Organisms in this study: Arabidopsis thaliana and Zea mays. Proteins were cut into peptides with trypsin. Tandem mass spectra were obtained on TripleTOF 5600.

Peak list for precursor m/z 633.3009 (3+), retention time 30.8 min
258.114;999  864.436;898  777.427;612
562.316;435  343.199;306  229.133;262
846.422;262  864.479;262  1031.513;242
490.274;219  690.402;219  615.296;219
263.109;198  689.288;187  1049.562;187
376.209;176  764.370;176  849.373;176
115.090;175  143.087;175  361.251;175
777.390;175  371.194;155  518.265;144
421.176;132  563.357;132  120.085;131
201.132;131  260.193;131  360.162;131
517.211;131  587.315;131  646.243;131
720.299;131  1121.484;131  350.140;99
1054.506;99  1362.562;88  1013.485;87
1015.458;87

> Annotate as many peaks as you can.
a2+ at 115.090 | Imm-F at 120.085 | b2+ at 143.087 | y4-H2O++ at 229.133 | b3+ at 258.114 | y2+ at 260.193 | internal FD at 263.109 | a4+ at 343.199 | internal FDS at 350.140 | internal GQSS at 360.162 | y3+ at 361.251 | b4+ at 371.194 | a5+ at 490.274 | b5+ at 518.265 | y5+ at 562.316 | b6-H2O+ at 615.296 | y6+ at 690.402 | b7+ at 720.299 | y14++ at 764.370 | y7+ at 777.427 | y8-H2O+ at 846.422 | b8+ at 849.373 | y8+ at 864.436 | y10-H2O+ at 1031.513 | y10+ at 1049.562 | b11+ at 1121.484 | y13-H2O+ at 1362.562

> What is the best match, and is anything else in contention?
AADLFDSEGQSSQSNTIK, probability 99%